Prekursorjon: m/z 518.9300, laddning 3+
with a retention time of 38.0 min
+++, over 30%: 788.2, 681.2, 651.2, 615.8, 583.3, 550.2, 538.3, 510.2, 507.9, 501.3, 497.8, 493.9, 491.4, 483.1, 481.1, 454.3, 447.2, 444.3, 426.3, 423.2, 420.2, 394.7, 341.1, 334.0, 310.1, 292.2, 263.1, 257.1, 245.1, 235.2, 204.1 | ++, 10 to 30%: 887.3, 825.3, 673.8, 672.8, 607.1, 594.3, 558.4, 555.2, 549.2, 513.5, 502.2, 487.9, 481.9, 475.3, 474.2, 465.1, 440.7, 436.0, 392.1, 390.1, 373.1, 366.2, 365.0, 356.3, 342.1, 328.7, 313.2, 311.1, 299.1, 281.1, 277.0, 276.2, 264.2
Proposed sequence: RLAIEM[Oxidation]GSSFGWGK
Probability: 0.99
Alternatives: none close
Modifications: oxidation on M6
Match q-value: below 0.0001
Interpreted peaks: y2+ (204.1) | y3+ (390.1) | y4+ (447.2) | y5+ (594.3) | y6+ (681.2) | y8+ (825.3) | b3+ (341.1) | b4+ (454.3) | b5++ (292.2) | b7++ (394.7) | b9++ (481.1) | y3-NH3+ (373.1) | a3+ (313.2) | b10++ or a5+ (555.2) | b5+ or b11++ (583.3)

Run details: Organism: Bacillus subtilis subsp. subtilis NCIB 3610 = ATCC 6051 = DSM 10. Experimental condition: strain: NCIB 3610; material: pellicle biofilm cells; time: 32 h. Digestion was done with trypsin. Fragmentation | HCD. Fragment m/z values are accurate only to about 0.5.